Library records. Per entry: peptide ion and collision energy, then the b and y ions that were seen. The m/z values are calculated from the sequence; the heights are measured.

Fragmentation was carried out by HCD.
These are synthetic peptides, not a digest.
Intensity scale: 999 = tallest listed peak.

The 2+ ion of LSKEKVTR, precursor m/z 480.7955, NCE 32
175.119 364 y1
201.123 84 b2
276.167 52 y2
329.218 36 b3
375.235 167 y3
380.737 588 y6^2
424.253 999 y7^2
458.261 85 b4
503.330 323 y4
632.373 609 y5
760.468 253 y6

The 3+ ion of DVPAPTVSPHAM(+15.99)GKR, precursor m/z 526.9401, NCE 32
175.119 43 y1
215.103 72 b2
312.155 22 b3
358.187 25 y6^2
360.235 6 y3
383.193 8 b4
406.713 65 y7^2
450.229 62 y8^2
499.764 100 y9^2
507.271 9 y4
550.287 149 y10^2
578.308 28 y5
581.293 6 b6
598.814 999 y11^2
634.332 132 y12^2
682.859 166 y13^2
715.367 13 y6
812.420 138 y7
899.452 112 y8
998.520 45 y9
1099.568 10 y10
1196.620 21 y11

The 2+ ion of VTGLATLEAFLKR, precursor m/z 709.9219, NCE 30
175.119 492 y1
201.123 360 b2
258.145 283 b3
303.214 91 y2
371.229 186 b4
416.298 118 y3
442.266 160 b5
489.293 148 y8^2
524.811 278 y9^2
543.314 47 b6
563.366 185 y4
581.353 131 y10^2
609.864 593 y11^2
634.404 395 y5
656.398 54 b7
660.388 661 y12^2
763.446 634 y6
876.530 536 y7
977.578 999 y8
1048.615 980 y9
1161.699 70 y10
1218.720 408 y11
1319.768 62 y12